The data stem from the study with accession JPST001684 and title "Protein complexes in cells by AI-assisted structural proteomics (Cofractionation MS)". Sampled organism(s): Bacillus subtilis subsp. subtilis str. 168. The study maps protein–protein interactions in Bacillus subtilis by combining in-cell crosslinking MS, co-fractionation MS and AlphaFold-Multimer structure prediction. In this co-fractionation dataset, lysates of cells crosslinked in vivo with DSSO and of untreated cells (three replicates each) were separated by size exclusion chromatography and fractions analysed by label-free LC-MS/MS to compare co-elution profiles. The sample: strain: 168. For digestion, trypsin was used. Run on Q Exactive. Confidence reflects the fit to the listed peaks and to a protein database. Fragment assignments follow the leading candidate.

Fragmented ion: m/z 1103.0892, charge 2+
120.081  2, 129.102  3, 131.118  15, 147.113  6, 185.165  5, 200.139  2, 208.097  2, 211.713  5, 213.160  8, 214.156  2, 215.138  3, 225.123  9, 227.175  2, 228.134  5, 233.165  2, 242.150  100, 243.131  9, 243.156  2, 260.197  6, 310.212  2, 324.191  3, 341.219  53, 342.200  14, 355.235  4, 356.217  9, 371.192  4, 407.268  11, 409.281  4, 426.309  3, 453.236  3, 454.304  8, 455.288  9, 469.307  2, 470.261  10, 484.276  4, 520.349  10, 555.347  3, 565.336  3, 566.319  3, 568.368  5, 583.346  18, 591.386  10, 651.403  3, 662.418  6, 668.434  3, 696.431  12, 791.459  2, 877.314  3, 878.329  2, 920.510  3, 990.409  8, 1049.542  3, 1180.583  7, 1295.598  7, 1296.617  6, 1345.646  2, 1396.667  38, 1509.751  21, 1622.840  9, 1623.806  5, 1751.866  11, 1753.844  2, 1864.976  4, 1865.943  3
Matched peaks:
immonium F 120.08
y1-H2O 129.10
y1 147.11
internal VI-CO 185.17
internal QV-CO 200.14
internal VI 213.16
a2 214.16
internal IT 215.14
b2-NH3 225.12
internal LI 227.18
internal QV 228.13
b2 242.15
y2 260.20
b3-NH3 324.19
b3 341.22
internal VIE 342.20
internal IEL 356.22
y3 407.27
a4 426.31
b4 454.30
internal VIEL 455.29
internal QVIE 470.26
y4 520.35
a5 555.35
b5-H2O 565.34
b5-NH3 566.32
b5 583.35
y5 591.39
y6 662.42
a6 668.43
b6 696.43
y7 791.46
y8 920.51
y9 1049.54
y10 1180.58
y11 1295.60
y12 1396.67
y13 1509.75
y14 1622.84
y15 1751.87
y16 1864.98
Proposed peptide: LQVIELITDMEEEAALFIK
Conf.: very high, 99%
Modifications: none | Bonds covered: 17 of 18 | Source protein: DNA integrity scanning protein DisA (disA, P37573) | Species: Bacillus subtilis